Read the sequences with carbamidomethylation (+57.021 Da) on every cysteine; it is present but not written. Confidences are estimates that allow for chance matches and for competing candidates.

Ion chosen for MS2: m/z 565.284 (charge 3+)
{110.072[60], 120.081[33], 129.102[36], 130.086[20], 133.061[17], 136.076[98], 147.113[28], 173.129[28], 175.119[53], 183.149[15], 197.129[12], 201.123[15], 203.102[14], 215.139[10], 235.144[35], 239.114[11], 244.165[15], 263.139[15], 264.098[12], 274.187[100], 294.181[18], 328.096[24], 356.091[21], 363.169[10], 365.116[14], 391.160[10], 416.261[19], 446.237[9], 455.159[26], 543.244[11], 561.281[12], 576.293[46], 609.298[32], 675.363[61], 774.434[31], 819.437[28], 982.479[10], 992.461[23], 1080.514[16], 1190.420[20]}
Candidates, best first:
* VYLTHCTPLYGDVR (firm)
Mods: only the fixed ones
Formula: C76H116N20O22S
Calculated mass: 1692.8294 Da
Bonds covered: 7 of 13
Order not shown by the fragments: V1-Y2, L3-H5, C6-T7, P8-L9, G11-D12
Peak labels: [(175.119, "y1 +R"), (274.187, "y2 +V"), (446.237, "y4 +GD"), (609.298, "y5 +Y"), (819.437, "y7 +PL"), (1080.514, "y9 +CT"), (263.139, "b2 +VY"), (235.144, "a2"), (197.129, "internal LT-18"), (215.139, "internal LT"), (239.114, "internal TH"), (110.072, "immonium H"), (136.076, "immonium Y")]

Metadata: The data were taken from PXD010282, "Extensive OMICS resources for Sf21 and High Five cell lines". The study's record names Spodoptera frugiperda and Trichoplusia ni. Sample conditions: strain: Sf21; material: cells; extract: tryptic peptides, high pH reversed-phase prefractionated; method: MaxQuant Andromeda peak list, HCD FTMS. The proteins underwent trypsin digestion. Processing: isotope clusters collapsed and converted to charge 1; other peaks left as measured.